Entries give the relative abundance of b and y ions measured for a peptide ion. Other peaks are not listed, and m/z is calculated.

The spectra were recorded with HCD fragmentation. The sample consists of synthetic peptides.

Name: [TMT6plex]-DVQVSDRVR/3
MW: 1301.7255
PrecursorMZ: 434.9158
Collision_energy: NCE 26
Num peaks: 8
175.119 33 y1
215.648 100 y3²⁺
345.197 33 b1
444.266 33 b2
479.775 67 y8²⁺
515.280 33 b7²⁺
572.324 67 b3
873.452 33 b6

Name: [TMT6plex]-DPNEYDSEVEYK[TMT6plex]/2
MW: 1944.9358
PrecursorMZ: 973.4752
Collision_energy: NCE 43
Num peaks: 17
345.197 100 b1
376.276 27 y1
442.250 4 b2
539.339 24 y2
556.293 10 b3
668.382 12 y3
685.335 15 b4
767.450 7 y4
848.399 4 b5
896.493 2 y5
963.426 11 b6
983.525 5 y6
1050.458 3 b7
1098.552 2 y7
1179.500 5 b8
1261.615 1 y8
1278.569 1 b9

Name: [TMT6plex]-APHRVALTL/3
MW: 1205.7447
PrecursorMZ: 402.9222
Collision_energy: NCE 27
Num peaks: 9
132.102 27 y1
233.150 15 y2
301.207 5 b1
346.214 6 b4²⁺
395.748 3 b5²⁺
417.271 5 y4
431.266 43 b6²⁺
487.809 100 b7²⁺
538.332 58 b8²⁺

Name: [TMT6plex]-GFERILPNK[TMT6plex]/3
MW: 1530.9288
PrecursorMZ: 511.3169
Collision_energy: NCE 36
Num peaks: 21
287.192 3 b1
294.189 25 y3²⁺
350.731 3 y4²⁺
360.206 34 b4²⁺
376.276 17 y1
416.748 7 b5²⁺
434.260 14 b2
473.290 14 b6²⁺
485.324 12 y6²⁺
490.319 18 y2
521.816 2 b7²⁺
549.845 2 y7²⁺
563.303 17 b3
578.837 4 b8²⁺
587.371 100 y3
623.379 3 y8²⁺
700.456 15 y4
719.404 2 b4
813.540 7 y5
945.572 4 b6
1156.668 1 b8

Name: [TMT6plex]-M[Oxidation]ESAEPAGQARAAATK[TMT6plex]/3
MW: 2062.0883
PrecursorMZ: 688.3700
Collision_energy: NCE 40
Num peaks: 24
376.276 25 y1
377.206 5 b1
423.772 3 y6²⁺
459.290 6 y7²⁺
477.323 20 y2
506.248 4 b2
548.361 29 y3
551.830 5 y9²⁺
593.280 2 b3
619.398 30 y4
635.875 100 y11²⁺
664.317 5 b4
687.338 2 b11²⁺
690.435 39 y5
700.396 8 y12²⁺
735.915 26 y13²⁺
779.431 33 y14²⁺
793.360 23 b5
843.952 34 y15²⁺
961.450 2 b7
1102.653 3 y9
1270.743 17 y11
1399.786 3 y12
1686.897 12 y15

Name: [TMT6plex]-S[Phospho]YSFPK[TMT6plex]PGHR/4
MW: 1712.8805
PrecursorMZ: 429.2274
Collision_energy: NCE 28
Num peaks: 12
175.119 5 y1
233.630 13 y4²⁺
307.526 4 y6³⁺
369.199 3 y3
397.169 1 b1
412.259 9 y5²⁺
460.785 100 y6²⁺
466.252 29 y4
534.319 6 y7²⁺
624.825 4 b6²⁺
647.264 8 b3
794.332 2 b4

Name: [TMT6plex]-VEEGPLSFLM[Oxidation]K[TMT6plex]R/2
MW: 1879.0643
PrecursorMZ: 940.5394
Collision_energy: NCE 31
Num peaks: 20
175.119 46 y1
329.239 77 b1
458.281 69 b2
532.377 15 y2
587.324 100 b3
618.870 4 y8²⁺
644.345 38 b4
647.381 36 y9²⁺
711.902 16 y10²⁺
776.424 12 y11²⁺
853.484 13 b11²⁺
854.482 24 b6
939.565 13 y5
1026.597 10 y6
1088.583 8 b8
1201.667 12 b9
1236.734 19 y8
1293.755 32 y9
1422.798 17 y10
1551.840 19 y11

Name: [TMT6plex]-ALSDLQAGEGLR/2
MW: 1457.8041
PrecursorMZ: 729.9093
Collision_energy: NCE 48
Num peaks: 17
175.119 84 y1
288.203 4 y2
301.207 99 b1
345.224 35 y3
414.291 37 b2
474.267 3 y4
501.323 10 b3
531.289 6 y5
602.326 6 y6
616.350 100 b4
729.434 19 b5
843.468 27 y8
857.493 8 b6
928.530 2 b7
1045.527 3 y10
1158.611 3 y11
1284.700 2 b11

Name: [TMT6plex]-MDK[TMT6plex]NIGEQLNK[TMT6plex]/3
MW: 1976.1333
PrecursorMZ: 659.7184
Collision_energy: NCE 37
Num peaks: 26
361.211 25 b1
376.276 63 y1
417.251 18 b3²⁺
474.273 98 b4²⁺
476.238 93 b2
490.319 100 y2
530.815 44 b5²⁺
559.326 43 b6²⁺
603.403 64 y3
623.847 90 b7²⁺
687.876 97 b8²⁺
731.461 41 y4
744.418 25 b9²⁺
751.459 63 y9²⁺
801.440 25 b10²⁺
808.972 18 y10²⁺
860.504 17 y5
917.525 84 y6
947.538 21 b4
1030.609 17 y7
1060.623 9 b5
1117.644 8 b6
1144.652 14 y8
1246.687 14 b7
1374.745 12 b8
1601.872 3 b10

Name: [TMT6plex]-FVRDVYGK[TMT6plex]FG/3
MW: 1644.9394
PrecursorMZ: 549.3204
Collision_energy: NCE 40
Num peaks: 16
223.108 18 y2
316.708 16 b3²⁺
374.221 90 b4²⁺
377.239 47 b1
423.755 5 b5²⁺
476.307 41 b2
533.798 10 b7²⁺
580.366 30 y3
632.408 4 b3
635.361 30 y9²⁺
637.387 100 y4
747.435 42 b4
800.450 60 y5
899.519 19 y6
1014.546 11 y7
1066.588 19 b7

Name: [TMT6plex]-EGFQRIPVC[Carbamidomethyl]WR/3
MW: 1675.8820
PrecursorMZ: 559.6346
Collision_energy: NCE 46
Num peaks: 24
175.119 62 y1
261.118 2 y3²⁺
359.213 29 b1
361.198 15 y2
415.721 2 y6²⁺
416.234 63 b2
424.235 52 b5²⁺
480.777 11 b6²⁺
493.771 1 y7²⁺
521.229 21 y3
529.303 15 b7²⁺
557.801 1 y8²⁺
563.303 58 b3
578.837 10 b8²⁺
620.297 18 y4
631.335 1 y9²⁺
658.853 2 b9²⁺
659.846 10 y10²⁺
691.361 29 b4
717.350 100 y5
830.434 49 y6
847.462 2 b5
960.546 2 b6
1318.684 2 y10

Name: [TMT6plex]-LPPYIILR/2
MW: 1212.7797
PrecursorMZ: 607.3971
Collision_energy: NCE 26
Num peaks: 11
175.119 13 y1
288.203 2 y2
343.254 89 b1
436.274 16 y7²⁺
440.307 2 b2
700.423 4 b4
774.487 3 y6
813.507 8 b5
871.540 100 y7
926.591 7 b6
1039.675 9 b7